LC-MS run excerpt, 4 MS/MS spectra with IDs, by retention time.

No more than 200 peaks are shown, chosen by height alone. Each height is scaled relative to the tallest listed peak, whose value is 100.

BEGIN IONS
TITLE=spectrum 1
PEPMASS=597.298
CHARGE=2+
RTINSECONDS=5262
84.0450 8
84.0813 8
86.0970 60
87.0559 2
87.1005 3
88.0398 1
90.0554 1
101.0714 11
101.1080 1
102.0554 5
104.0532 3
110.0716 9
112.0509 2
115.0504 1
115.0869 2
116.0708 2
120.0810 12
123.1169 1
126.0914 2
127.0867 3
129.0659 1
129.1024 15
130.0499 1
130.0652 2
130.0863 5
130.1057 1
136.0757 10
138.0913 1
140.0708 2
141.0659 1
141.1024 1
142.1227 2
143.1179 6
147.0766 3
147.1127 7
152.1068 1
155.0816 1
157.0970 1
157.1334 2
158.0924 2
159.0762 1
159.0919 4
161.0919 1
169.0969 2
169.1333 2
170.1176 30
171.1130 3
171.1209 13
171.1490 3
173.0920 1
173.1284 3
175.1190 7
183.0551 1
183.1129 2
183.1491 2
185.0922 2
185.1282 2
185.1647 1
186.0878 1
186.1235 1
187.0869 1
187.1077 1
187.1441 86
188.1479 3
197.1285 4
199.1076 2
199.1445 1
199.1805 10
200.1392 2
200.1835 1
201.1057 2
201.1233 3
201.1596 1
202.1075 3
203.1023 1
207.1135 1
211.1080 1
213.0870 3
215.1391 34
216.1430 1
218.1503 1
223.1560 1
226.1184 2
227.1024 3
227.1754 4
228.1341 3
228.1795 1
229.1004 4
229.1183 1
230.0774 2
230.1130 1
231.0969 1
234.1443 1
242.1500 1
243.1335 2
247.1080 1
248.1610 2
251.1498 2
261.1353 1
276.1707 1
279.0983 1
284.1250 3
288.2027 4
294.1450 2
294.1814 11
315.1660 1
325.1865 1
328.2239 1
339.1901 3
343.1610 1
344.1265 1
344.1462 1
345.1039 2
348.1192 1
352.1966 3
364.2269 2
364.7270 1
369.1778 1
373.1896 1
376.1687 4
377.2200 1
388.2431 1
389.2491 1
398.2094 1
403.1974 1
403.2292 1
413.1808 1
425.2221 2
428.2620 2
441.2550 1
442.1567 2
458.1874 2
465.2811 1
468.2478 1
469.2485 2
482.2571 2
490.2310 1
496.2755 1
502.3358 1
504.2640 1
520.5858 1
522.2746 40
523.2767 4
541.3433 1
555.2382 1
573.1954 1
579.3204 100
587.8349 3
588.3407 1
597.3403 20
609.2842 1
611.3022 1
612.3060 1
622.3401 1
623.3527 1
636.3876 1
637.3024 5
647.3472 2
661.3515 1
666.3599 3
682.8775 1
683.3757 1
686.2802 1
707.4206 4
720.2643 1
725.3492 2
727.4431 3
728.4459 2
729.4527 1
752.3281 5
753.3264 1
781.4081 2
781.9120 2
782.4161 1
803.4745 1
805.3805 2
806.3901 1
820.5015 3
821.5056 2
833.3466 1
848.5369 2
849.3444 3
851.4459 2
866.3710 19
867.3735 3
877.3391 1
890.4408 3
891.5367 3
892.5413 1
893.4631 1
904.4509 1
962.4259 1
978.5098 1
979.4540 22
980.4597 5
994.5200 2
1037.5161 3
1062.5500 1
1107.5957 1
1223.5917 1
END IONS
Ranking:
* TLLNN(deam)DPMFK: 98%
Intensity explained: 50%
Bond coverage: 8 of 9
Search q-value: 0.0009
Measured neutral mass: 1192.581 Da
Residues whose order the peaks leave open: T1-L2
Fragment annotation: a2 at 187.1441, imm L/I at 86.0970, y4 at 522.2746, b2 at 215.1391, y8 at 979.4540, y7 at 866.3710, y1-H2O at 129.1024, imm F at 120.0810, y2 at 294.1814, int. LL-CO at 199.1805, imm K-NH3 at 84.0813, y1 at 147.1127, y6 at 752.3281, y8 isotope at 980.4597, y1-NH3 at 130.0863, y5 at 637.3024, int. PM at 229.1004, y4 isotope at 523.2767, int. LL at 227.1754, b2-H2O at 197.1285, int. PMF at 376.1687, int. LN at 228.1341, a2 isotope at 188.1479, y7 isotope at 867.3735, imm M at 104.0532, imm L/I isotope at 87.1005, y7-NH3 at 849.3444, int. DP at 213.0870, int. LN-CO at 200.1392, int. NN(deam) at 230.0774, y3 at 425.2221, int. NN(deam)DP at 442.1567, int. LNN(deam)D at 458.1874, int. DP-CO at 185.0922, int. NN(deam)D at 345.1039, imm N at 87.0559, int. PM-CO at 201.1057, y2-H2O at 276.1707, int. DPM at 344.1265, int. LNN(deam) at 343.1610, int. LL-CO isotope at 200.1835, y8++ at 490.2310, imm K at 101.1080, y4-H2O at 504.2640, imm D at 88.0398, y8-NH3 at 962.4259, b2 isotope at 216.1430, b3 at 328.2239, y6 isotope at 753.3264, int. LL isotope at 228.1795

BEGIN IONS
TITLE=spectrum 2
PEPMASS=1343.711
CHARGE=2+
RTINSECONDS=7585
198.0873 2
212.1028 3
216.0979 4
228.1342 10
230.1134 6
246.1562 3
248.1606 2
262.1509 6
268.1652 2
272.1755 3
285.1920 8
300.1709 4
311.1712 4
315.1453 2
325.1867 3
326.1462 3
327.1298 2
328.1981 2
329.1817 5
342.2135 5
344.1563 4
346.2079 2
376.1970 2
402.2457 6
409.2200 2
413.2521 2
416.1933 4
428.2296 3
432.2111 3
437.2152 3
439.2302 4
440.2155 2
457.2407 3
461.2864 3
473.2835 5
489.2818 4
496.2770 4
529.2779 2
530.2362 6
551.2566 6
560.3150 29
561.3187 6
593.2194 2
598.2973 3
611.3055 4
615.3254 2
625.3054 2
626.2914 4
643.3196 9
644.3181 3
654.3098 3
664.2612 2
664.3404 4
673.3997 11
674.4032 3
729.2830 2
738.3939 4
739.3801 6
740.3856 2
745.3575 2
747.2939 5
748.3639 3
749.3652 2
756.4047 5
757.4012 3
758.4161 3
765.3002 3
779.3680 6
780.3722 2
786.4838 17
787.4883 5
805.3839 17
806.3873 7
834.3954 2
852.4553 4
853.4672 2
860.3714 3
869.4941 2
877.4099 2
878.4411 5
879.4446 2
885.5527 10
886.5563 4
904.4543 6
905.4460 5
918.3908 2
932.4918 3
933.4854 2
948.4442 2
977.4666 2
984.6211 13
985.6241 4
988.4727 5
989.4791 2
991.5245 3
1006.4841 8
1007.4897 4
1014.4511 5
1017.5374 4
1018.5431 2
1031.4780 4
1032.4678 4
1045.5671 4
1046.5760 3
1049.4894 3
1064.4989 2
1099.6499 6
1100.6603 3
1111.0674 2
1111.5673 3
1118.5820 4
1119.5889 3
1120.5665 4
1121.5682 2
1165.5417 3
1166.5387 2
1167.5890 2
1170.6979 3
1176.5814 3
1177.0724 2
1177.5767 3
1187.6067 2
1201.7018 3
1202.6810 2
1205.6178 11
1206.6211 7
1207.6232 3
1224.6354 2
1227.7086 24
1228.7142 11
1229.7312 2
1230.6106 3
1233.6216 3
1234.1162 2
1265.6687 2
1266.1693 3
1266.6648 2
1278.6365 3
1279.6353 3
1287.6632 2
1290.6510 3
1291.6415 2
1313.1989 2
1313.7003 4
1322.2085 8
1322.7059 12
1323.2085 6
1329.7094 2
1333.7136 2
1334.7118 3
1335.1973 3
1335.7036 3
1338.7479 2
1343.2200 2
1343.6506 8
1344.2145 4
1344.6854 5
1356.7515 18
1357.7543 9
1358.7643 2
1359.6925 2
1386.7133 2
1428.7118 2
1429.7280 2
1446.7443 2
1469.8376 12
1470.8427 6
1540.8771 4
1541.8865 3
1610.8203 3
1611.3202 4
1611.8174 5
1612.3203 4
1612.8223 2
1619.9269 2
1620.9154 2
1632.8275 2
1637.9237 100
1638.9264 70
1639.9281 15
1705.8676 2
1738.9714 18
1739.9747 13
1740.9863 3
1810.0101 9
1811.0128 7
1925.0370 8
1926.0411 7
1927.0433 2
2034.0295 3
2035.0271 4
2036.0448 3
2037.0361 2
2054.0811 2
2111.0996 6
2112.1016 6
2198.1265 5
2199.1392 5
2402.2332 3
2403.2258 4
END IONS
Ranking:
* IK(carb)GFSGEDATPALEGADVVLISAGVAR: 85%
Intensity explained: 55%
Bond coverage: 22 of 26
Measured neutral mass: 2685.407 Da
Residues whose order the peaks leave open: I1-K2, G15-A16, G24-V25, A26-R27
Fragment annotation: y17 at 1637.9237, y17 isotope at 1638.9264, y6 at 560.3150, y13 at 1227.7086, y14 at 1356.7515, y18 at 1738.9714, y8 at 786.4838, y17 2nd isotope at 1639.9281, y10 at 984.6211, y18 isotope at 1739.9747, y15 at 1469.8376, y13 isotope at 1228.7142, y7 at 673.3997, int. AGV at 228.1342, y9 at 885.5527, y14 isotope at 1357.7543, y19 at 1810.0101, b2 at 285.1920, y20 at 1925.0370, y19 isotope at 1811.0128, y20 isotope at 1926.0411, y15 isotope at 1470.8427, y11 at 1099.6499, y4 at 402.2457, y22 at 2111.0996, y6 isotope at 561.3187, y22 isotope at 2112.1016, y23 isotope at 2199.1392, b3 at 342.2135, y5 at 473.2835, y23 at 2198.1265, int. ISAG at 329.1817, y8 isotope at 787.4883, y16 at 1540.8771, y10 isotope at 985.6241, b10-NH3 at 1032.4678, b10-H2O at 1031.4780, y25 isotope at 2403.2258, int. SAG at 216.0979, b4 at 489.2818, y9 isotope at 886.5563, y2 at 246.1562, b10 at 1049.4894, y16 isotope at 1541.8865, p-H2O++ at 1334.7118, a4 at 461.2864, y25 at 2402.2332, y7 isotope at 674.4032, b8-NH3 at 860.3714, y18 2nd isotope at 1740.9863, p-NH3++ isotope at 1335.7036, p-NH3++ at 1335.1973, b3-NH3 at 325.1867, y11 isotope at 1100.6603, y17-H2O at 1619.9269, b2-NH3 at 268.1652, b9 at 948.4442, y14-H2O at 1338.7479, b6-H2O at 615.3254, int. K(carb)GF at 376.1970, b8 at 877.4099, y21 at 2054.0811, y3-NH3 at 328.1981, b7-NH3 at 745.3575, y14 2nd isotope at 1358.7643, int. SAG-H2O at 198.0873, y20 2nd isotope at 1927.0433

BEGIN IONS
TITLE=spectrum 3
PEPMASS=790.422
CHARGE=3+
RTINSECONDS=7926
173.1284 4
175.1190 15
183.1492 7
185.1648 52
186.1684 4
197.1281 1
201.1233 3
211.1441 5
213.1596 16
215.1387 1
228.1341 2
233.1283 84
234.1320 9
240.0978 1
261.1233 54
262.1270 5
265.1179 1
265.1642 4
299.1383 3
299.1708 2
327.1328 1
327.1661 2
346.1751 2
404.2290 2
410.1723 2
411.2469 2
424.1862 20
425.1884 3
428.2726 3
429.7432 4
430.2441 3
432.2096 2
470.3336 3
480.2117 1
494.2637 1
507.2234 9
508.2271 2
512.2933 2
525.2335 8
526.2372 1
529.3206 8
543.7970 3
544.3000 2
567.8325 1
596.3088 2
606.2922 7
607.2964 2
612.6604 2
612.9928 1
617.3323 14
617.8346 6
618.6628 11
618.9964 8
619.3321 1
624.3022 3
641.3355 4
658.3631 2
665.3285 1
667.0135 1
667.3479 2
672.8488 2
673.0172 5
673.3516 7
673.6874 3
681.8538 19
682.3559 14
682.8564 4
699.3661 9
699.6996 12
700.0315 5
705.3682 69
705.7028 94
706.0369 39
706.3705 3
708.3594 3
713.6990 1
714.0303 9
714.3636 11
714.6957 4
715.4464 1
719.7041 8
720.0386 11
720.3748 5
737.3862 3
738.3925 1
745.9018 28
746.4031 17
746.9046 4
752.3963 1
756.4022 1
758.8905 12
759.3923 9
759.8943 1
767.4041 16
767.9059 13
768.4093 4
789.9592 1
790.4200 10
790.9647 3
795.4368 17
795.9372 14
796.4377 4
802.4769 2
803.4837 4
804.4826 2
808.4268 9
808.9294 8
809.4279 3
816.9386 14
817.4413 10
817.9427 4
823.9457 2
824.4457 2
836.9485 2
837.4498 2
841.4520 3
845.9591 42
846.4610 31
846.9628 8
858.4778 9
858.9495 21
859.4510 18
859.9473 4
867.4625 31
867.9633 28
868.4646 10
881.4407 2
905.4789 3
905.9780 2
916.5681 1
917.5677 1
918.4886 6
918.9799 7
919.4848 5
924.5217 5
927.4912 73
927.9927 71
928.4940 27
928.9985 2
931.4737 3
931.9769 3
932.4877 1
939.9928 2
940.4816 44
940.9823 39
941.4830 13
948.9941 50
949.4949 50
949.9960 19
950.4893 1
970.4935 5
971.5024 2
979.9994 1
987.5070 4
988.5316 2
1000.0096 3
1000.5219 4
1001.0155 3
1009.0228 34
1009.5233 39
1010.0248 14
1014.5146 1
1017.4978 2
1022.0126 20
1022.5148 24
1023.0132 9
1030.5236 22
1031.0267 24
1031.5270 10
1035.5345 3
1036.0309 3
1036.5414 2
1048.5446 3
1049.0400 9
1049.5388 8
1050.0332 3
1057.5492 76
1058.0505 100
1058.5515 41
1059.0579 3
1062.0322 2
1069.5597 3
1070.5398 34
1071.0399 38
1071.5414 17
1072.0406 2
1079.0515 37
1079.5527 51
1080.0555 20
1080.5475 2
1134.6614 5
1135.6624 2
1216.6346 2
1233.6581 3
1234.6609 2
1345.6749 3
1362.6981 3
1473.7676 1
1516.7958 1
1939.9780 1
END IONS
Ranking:
* LVPYYTVK(carb)EFVESLETPRR: 90%
Intensity explained: 51%
Bond coverage: 15 of 18
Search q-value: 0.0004
Measured neutral mass: 2368.244 Da
Residues whose order the peaks leave open: L1-V2, S13-L14, P17-R18
Fragment annotation: int. PY-CO at 233.1283, int. PY at 261.1233, a2 at 185.1648, y17++ isotope at 1079.5527, y15++ isotope at 949.4949, y15++ at 948.9941, y15-NH3++ at 940.4816, y15-NH3++ isotope at 940.9823, y17-NH3++ isotope at 1071.0399, y17++ at 1079.0515, y17-NH3++ at 1070.5398, y14++ at 867.4625, y14++ isotope at 867.9633, y16++ isotope at 1031.0267, y16-NH3++ isotope at 1022.5148, y16++ at 1030.5236, y14-NH3++ at 858.9495, y16-NH3++ at 1022.0126, y17++ 2nd isotope at 1080.0555, int. PYY at 424.1862, y15++ 2nd isotope at 949.9960, y11++ at 681.8538, y14-NH3++ isotope at 859.4510, y17-NH3++ 2nd isotope at 1071.5414, y12++ at 767.4041, b2 at 213.1596, y1 at 175.1190, y11++ isotope at 682.3559, y10++ at 617.3323, y13++ at 816.9386, y15-NH3++ 2nd isotope at 941.4830, y12++ isotope at 767.9059, y12-NH3++ at 758.8905, y17+++ isotope at 720.0386, y16++ 2nd isotope at 1031.5270, y14++ 2nd isotope at 868.4646, p+++ at 790.4200, y13++ isotope at 817.4413, y16-NH3++ 2nd isotope at 1023.0132, y7 at 858.4778, int. PY-CO isotope at 234.1320, y12-NH3++ isotope at 759.3923, y13-NH3++ at 808.4268, y4 at 529.3206, y17+++ at 719.7041, y13-NH3++ isotope at 808.9294, int. PYYT at 525.2335, y10++ isotope at 617.8346, int. PY isotope at 262.1270, y8-NH3 at 970.4935, y17+++ 2nd isotope at 720.3748, y7++ at 429.7432, y14-NH3++ 2nd isotope at 859.9473, int. TV-CO at 173.1284, y11++ 2nd isotope at 682.8564, a2 isotope at 186.1684, y13++ 2nd isotope at 817.9427, y4++ at 265.1642, y5-NH3 at 641.3355, y12++ 2nd isotope at 768.4093, y11-NH3 at 1345.6749, int. PYY isotope at 425.1884, int. PYYTV at 624.3022, y10 at 1233.6581, y13-NH3++ 2nd isotope at 809.4279, y9++ at 543.7970, int. YY-CO at 299.1383, y11 at 1362.6981, b6 at 737.3862, y9-NH3 at 1069.5597, y7++ isotope at 430.2441, int. TV at 201.1233, y3 at 428.2726, y7-NH3 at 841.4520, y10-NH3 at 1216.6346, y4-NH3 at 512.2933, y11-H2O++ at 672.8488, y5 at 658.3631, y10 isotope at 1234.6609, y3-NH3 at 411.2469, y9++ isotope at 544.3000, y15-H2O++ at 939.9928, y8-NH3 isotope at 971.5024, y17-NH3++ 3rd isotope at 1072.0406, int. PYYT isotope at 526.2372, y8++ at 494.2637, y15++ 3rd isotope at 950.4893, int. YY at 327.1328, y12-NH3++ 2nd isotope at 759.8943, int. VP at 197.1281, int. YT at 265.1179, b6 isotope at 738.3925

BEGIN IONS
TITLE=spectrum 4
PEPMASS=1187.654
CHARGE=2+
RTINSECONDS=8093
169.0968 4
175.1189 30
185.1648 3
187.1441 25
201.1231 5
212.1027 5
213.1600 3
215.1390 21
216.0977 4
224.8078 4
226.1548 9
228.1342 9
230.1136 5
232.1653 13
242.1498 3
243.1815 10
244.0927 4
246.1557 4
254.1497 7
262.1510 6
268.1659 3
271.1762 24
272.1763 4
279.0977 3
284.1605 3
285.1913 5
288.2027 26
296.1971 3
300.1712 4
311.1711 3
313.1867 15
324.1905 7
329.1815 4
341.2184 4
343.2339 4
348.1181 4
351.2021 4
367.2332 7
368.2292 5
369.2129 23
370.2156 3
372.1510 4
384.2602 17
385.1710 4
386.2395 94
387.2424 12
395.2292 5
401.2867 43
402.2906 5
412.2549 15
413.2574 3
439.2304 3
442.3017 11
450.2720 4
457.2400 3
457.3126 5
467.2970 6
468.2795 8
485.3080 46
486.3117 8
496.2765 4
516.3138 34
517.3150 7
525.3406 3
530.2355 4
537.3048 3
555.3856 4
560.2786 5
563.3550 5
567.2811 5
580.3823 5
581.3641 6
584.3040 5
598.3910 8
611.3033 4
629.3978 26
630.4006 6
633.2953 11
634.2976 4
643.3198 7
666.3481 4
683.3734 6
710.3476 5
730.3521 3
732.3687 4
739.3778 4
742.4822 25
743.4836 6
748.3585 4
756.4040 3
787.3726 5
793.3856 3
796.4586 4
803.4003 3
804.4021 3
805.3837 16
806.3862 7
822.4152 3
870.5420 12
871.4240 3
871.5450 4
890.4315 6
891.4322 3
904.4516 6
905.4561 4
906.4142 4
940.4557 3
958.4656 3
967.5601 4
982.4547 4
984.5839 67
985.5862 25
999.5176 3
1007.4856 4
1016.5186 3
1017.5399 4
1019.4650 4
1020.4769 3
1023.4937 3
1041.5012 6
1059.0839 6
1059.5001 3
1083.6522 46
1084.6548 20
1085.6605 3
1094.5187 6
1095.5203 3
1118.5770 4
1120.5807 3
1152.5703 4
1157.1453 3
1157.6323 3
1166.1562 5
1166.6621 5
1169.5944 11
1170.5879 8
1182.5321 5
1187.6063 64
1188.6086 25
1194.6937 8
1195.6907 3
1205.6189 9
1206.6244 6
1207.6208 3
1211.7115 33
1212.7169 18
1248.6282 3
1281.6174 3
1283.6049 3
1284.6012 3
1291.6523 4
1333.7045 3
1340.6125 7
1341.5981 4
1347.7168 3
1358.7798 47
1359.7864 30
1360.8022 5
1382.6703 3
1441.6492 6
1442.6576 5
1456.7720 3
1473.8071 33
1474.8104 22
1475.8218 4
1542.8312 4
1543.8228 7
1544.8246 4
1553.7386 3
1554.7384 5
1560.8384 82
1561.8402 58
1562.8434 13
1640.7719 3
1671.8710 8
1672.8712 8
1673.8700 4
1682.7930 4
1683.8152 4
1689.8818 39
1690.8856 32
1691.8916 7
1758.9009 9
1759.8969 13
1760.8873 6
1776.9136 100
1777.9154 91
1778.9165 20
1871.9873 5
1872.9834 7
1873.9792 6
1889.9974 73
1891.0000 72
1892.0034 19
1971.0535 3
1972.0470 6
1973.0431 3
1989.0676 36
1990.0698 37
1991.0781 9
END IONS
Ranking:
* TIK(carb)VLSESDFQVNQLLDILR: 90%
Intensity explained: 73%
Bond coverage: 18 of 19
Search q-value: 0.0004
Measured neutral mass: 2373.293 Da
Residues whose order the peaks leave open: T1-I2
Fragment annotation: y15 at 1776.9136, b3 at 386.2395, y15 isotope at 1777.9154, y13 at 1560.8384, y16 at 1889.9974, y16 isotope at 1891.0000, y8 at 984.5839, y13 isotope at 1561.8402, y11 at 1358.7798, y9 at 1083.6522, b4 at 485.3080, y3 at 401.2867, y14 at 1689.8818, y17 isotope at 1990.0698, y17 at 1989.0676, y4 at 516.3138, y12 at 1473.8071, y10 at 1211.7115, y14 isotope at 1690.8856, y11 isotope at 1359.7864, y1 at 175.1189, y5 at 629.3978, y2 at 288.2027, y8 isotope at 985.5862, y6 at 742.4822, a2 at 187.1441, y2-NH3 at 271.1762, b3-NH3 at 369.2129, y12 isotope at 1474.8104, b2 at 215.1390, y9 isotope at 1084.6548, y15 2nd isotope at 1778.9165, y16 2nd isotope at 1892.0034, y10 isotope at 1212.7169, y3-NH3 at 384.2602, y15-NH3 at 1759.8969, y13 2nd isotope at 1562.8434, b3 isotope at 387.2424, y7 at 870.5420, int. QV at 228.1342, y17 2nd isotope at 1991.0781, y15-H2O at 1758.9009, b5 at 598.3910, b4-NH3 at 468.2795, b4 isotope at 486.3117, y14-H2O isotope at 1672.8712, y10-NH3 at 1194.6937, y14-H2O at 1671.8710, y16-NH3 at 1872.9834, y4 isotope at 517.3150, y13-NH3 at 1543.8228, y14 2nd isotope at 1691.8916, y6 isotope at 743.4836, y15-NH3 isotope at 1760.8873, y5 isotope at 630.4006, y16-NH3 isotope at 1873.9792, y17-NH3 at 1972.0470, b4-H2O at 467.2970, b5-NH3 at 581.3641, y3 isotope at 402.2906, int. LS at 201.1231, b5-H2O at 580.3823, int. IK(carb) at 285.1913, y16-H2O at 1871.9873, b3-H2O at 368.2292, a4 at 457.3126, y8-NH3 at 967.5601, b7-H2O at 796.4586, y12 2nd isotope at 1475.8218, y14-H2O 2nd isotope at 1673.8700, y13-H2O at 1542.8312, y13-NH3 isotope at 1544.8246, b11 at 1291.6523, y7 isotope at 871.5450, b3-NH3 isotope at 370.2156, y17-NH3 isotope at 1973.0431, y17-H2O at 1971.0535, int. VL-CO at 185.1648, b9 at 1016.5186, y10-NH3 isotope at 1195.6907, y12-NH3 at 1456.7720, int. VL at 213.1600, y9 2nd isotope at 1085.6605, int. QL at 242.1498

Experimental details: Proteins were subjected to digestion with trypsin. The instrument was Q Exactive HF, and the fragmentation method was HCD.